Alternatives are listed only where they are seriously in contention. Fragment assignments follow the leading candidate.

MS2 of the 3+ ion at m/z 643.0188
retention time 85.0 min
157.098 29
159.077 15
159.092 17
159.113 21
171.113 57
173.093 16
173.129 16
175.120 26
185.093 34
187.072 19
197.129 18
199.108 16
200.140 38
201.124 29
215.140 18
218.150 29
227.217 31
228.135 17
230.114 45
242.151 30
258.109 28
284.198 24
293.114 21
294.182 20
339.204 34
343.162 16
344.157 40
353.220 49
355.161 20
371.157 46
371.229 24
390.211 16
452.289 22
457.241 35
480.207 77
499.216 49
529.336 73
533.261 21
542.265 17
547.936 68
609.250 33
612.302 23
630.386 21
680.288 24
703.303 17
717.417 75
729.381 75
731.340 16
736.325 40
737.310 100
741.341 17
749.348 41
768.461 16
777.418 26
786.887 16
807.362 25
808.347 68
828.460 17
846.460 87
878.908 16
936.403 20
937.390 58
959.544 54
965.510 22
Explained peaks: 218.15: y2; 529.34: y5; 630.39: y6; 717.42: y7; 846.46: y8; 959.54: y9; 729.38: y14 2+; 171.11: b2; 284.20: b3; 371.23: b4; 200.14: y2-H2O; 201.12: y2-NH3; 353.22: b4-H2O; 452.29: b5-H2O; 371.16: internal PSGE; 499.22: internal PSGEQ; 612.30: internal PSGEQL
Candidates, best first:
1. GLLSVPSGEQLESTPTLAK - 0.99
Modifications: none
Molecular formula: C84H143N21O30
Theoretical neutral mass: 1926.0310 Da
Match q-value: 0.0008
Neutral mass: 1926.035 Da
Order not shown by the fragments: G1-L2, P6-Q10, P15-L17, A18-K19

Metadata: The origin of the sample is Danio rerio. Cleaved with trypsin. Fragmentation method: HCD.